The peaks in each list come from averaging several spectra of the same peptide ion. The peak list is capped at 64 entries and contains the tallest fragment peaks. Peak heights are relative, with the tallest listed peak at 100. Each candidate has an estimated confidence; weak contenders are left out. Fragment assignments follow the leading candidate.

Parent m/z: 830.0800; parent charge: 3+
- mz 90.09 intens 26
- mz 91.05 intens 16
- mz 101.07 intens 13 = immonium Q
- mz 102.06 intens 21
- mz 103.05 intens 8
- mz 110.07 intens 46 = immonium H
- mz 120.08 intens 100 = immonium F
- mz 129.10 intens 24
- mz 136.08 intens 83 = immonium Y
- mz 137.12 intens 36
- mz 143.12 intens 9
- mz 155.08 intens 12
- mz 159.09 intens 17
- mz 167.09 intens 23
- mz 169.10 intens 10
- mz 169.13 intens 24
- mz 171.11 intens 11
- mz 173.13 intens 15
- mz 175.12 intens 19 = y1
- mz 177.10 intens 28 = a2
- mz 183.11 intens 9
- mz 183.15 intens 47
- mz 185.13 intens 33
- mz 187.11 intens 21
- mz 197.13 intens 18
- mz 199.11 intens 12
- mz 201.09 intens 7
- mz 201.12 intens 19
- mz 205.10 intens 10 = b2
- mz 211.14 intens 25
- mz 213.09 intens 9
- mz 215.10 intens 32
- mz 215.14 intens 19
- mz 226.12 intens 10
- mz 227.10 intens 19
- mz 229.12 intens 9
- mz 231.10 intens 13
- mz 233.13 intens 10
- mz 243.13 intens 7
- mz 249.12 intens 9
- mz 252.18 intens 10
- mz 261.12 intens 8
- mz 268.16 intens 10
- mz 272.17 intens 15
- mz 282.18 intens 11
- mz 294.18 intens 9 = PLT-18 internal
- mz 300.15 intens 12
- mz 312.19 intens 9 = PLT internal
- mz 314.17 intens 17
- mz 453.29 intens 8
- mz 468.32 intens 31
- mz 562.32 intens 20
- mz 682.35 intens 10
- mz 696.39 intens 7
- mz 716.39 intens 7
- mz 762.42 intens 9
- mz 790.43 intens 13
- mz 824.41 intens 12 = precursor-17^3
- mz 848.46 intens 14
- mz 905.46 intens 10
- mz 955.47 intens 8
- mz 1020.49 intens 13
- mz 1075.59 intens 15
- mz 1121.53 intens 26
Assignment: GFDGSTVFYPLTHN[+0.9840]LHQN[+0.9840]GILR
Estimated confidence: 0.20
Not ruled out: GFDGSTVFYPLTHNLHQ[+0.9840]N[+0.9840]GILR [0.20]; GFDGSTVFYPLTHNLHQN[+0.9840]GILR[+0.9840] [0.10]; GFDGSTVFYPLTHN[+0.9840]LHQ[+0.9840]NGILR [0.10]
The doubt is over which residue is modified.

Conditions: The analysed material came from Escherichia coli. The spectra were recorded with HCD fragmentation.